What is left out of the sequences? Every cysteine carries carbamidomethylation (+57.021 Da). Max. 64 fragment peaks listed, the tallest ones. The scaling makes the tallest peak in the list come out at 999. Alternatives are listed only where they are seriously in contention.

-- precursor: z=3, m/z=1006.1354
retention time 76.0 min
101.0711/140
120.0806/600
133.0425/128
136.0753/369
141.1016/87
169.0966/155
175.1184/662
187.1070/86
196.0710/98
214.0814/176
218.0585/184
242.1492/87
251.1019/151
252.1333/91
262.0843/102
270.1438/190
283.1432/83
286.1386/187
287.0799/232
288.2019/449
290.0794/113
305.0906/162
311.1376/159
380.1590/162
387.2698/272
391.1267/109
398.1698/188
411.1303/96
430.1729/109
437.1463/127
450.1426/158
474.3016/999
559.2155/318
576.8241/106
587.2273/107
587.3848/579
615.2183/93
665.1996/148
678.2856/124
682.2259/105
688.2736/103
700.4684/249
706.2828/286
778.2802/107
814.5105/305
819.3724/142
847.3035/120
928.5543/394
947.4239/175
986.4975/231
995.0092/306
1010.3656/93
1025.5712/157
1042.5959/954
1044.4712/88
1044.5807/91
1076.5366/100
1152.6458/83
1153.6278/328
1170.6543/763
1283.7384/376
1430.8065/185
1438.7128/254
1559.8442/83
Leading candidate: GCSYFYSYPATCEFLQNNNLLSVIR
Confidence in the match: firm, 99%
PTMs: only the fixed ones | Monoisotopic mass: 3015.3895 Da | Mass error: -1.7 ppm
Fragment matches:
101.0711	immonium Q
120.0806	immonium F
133.0425	immonium C(cam)
136.0753	immonium Y
141.1016	int(PA-CO)
169.0966	int(PA)
175.1184	y1
187.1070	int(SV)
218.0585	b2
242.1492	int(LQ)
251.1019	int(SY)
252.1333	int(PAT-H2O)
262.0843	int(TC)
270.1438	int(PAT)
283.1432	int(YF-CO)
287.0799	b3-H2O
288.2019	y2
290.0794	int(CE)
305.0906	b3
311.1376	int(YF)
380.1590	int(SYF-H2O)
387.2698	y3
391.1267	int(TCE)
398.1698	int(SYF)
411.1303	int(CSY)
430.1729	int(PATC)
437.1463	int(CEF)
450.1426	b4-H2O
474.3016	y4
559.2155	int(PATCE)
576.8241	y10-H2O²⁺
587.2273	a5
587.3848	y5
615.2183	b5
700.4684	y6
706.2828	int(PATCEF)
778.2802	b6
814.5105	y7
847.3035	b7-H2O
928.5543	y8
986.4975	y17-NH3²⁺
995.0092	y17²⁺
1010.3656	b8-H2O
1025.5712	y9-NH3
1042.5959	y9
1076.5366	y18²⁺
1152.6458	y10-H2O
1153.6278	y10-NH3
1170.6543	y10
1283.7384	y11
1430.8065	y12
1559.8442	y13

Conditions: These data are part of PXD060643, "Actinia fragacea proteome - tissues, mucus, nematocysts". Source species: Actinia fragacea. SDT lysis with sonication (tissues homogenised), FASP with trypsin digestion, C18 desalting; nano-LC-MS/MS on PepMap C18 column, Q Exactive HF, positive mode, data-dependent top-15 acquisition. Conditions of this sample: material: nematocysts; extract: SDT buffer protein extract, trypsin digest. Cleaved with trypsin. Data acquired on Q Exactive HF.